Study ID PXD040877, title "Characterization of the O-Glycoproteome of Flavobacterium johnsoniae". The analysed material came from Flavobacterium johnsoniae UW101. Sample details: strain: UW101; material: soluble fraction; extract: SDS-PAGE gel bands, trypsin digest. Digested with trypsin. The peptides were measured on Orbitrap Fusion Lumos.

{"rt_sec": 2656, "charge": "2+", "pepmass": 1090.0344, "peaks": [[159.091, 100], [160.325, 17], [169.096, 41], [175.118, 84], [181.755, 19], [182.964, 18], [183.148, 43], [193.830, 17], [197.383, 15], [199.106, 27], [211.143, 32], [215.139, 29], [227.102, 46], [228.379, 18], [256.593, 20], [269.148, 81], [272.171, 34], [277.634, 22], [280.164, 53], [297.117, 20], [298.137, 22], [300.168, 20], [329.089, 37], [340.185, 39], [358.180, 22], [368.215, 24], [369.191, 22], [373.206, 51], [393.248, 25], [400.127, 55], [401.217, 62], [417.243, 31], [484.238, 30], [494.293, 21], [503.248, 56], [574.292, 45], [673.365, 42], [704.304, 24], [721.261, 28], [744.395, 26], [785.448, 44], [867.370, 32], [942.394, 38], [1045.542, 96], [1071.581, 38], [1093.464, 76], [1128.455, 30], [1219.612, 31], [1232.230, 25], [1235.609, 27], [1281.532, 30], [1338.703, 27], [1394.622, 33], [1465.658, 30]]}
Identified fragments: [(159.09, "imm. W"), (215.14, "b2"), (373.21, "y3"), (401.22, "b3"), (484.24, "y4-18"), (704.30, "y6"), (721.26, "internal PEYSDE"), (785.45, "b7"), (867.37, "y7"), (1093.46, "y9"), (1281.53, "y11"), (1394.62, "y12"), (1465.66, "y13")]
Match: TLWLSLALSTPEYSDEPEK (99%)
PTMs: none
Theoretical neutral mass: 2178.0732 Da
Precursor error: -8.7 ppm
Bond coverage: 9 of 18
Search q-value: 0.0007
Species: Flavobacterium johnsoniae